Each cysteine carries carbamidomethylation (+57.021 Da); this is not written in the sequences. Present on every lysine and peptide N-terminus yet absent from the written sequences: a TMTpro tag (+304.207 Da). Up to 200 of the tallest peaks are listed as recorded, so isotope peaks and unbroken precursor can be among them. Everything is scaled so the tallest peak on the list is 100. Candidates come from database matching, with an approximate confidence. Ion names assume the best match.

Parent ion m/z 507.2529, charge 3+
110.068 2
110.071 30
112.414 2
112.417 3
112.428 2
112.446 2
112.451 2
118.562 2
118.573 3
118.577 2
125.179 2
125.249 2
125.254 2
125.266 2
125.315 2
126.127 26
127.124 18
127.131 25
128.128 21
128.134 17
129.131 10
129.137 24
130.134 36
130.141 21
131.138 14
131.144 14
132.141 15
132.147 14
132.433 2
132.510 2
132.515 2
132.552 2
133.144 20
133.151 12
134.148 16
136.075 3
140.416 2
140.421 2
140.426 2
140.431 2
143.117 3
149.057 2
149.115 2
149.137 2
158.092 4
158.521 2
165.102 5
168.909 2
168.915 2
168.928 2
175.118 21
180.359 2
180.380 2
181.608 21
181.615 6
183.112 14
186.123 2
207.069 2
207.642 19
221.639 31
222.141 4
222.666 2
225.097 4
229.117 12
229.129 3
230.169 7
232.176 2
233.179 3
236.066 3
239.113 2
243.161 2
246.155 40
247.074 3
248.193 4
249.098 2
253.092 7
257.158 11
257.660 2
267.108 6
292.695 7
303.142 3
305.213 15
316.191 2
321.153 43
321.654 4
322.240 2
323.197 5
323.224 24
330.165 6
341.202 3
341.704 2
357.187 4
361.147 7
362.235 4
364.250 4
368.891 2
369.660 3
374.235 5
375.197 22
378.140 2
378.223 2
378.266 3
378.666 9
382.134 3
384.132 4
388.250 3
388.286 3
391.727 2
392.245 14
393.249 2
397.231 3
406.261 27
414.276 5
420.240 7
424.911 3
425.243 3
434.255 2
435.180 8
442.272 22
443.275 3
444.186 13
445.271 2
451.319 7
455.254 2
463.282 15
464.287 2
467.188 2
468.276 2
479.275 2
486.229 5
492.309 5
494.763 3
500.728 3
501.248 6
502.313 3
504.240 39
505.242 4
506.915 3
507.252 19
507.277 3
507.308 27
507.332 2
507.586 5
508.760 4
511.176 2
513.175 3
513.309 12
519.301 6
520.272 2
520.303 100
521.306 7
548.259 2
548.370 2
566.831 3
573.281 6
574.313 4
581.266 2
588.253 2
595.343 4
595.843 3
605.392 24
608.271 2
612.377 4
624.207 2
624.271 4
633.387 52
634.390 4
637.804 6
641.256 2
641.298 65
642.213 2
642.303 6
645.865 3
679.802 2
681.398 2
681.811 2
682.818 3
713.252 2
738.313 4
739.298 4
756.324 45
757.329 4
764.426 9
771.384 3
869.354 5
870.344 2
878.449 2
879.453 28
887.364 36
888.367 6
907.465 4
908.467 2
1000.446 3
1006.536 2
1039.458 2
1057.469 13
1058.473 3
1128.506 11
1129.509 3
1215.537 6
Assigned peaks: y(1) = 175.118; y(2) = 246.155; y(3) = 375.197; y(4) = 504.240; y(5) = 641.298; y(5)^2 = 321.153; y(6) = 756.324; y(6)^2 = 378.666; y(7) = 887.364; y(7)^2 = 444.186; y(8) = 1000.446; y(8)^2 = 500.728; y(9) = 1057.469; y(10) = 1128.506; b(1) = 392.245; b(2) = 463.282; b(3) = 520.303; b(4) = 633.387; b(5) = 764.426; b(6) = 879.453; b(8)^2 = 573.281; b(9)^2 = 637.804; y(1)-17 = 158.092; y(2)-17 = 229.129; y(3)-18 = 357.187; y(4)-18 = 486.229; y(5)-17 = 624.271; y(6)-18 = 738.313; y(6)-17 = 739.298; y(6)-18^2 = 369.660; y(7)-18 = 869.354; y(7)-17 = 870.344; y(7)-18^2 = 435.180; y(9)-18 = 1039.458; b(2)-18 = 445.271; a(1) = 364.250; a(3) = 492.309; a(4) = 605.392; prec-18^3 = 501.248; prec^3 = 507.252; DH-28 internal = 225.097; HE-28 internal = 239.113; MD internal = 247.074; HE-18 internal = 249.098; DH internal = 253.092; HE internal = 267.108; DHE internal = 382.134; MDH internal = 384.132; HEEA internal = 467.188; DHEE internal = 511.176; MDHE internal = 513.175; immonium H = 110.071; whole tag = 305.213; reporter ion = 126.127; reporter ion = 127.124; reporter ion = 127.131; reporter ion = 128.128; reporter ion = 128.134; reporter ion = 129.131; reporter ion = 129.137; reporter ion = 130.134; reporter ion = 130.141; reporter ion = 131.138; reporter ion = 131.144; reporter ion = 132.141; reporter ion = 132.147; reporter ion = 133.144; reporter ion = 133.151; reporter ion = 134.148; y(5)^2+i = 321.654; b(1)+i = 393.249; b(2)+i = 464.287; y(4)+i = 505.242; b(3)+i = 521.306; b(4)+i = 634.390; y(5)+i = 642.303; y(6)+i = 757.329; y(7)+i = 888.367; y(9)+i = 1058.473; y(10)+i = 1129.509
Candidates:
* SAGIMDHEEAR, confident
Formula: C56[13C]7H103N17[15N]2O22S
Error: -3.5 ppm
Matched intensity: 68%
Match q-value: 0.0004
Species: Homo sapiens
Residues the ladder does not order: none

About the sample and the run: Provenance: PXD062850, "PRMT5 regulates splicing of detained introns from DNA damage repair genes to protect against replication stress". The sample derives from Homo sapiens. Digestion of the proteins employed trypsin. Instrument used: Orbitrap Eclipse. Fragmentation used: HCD.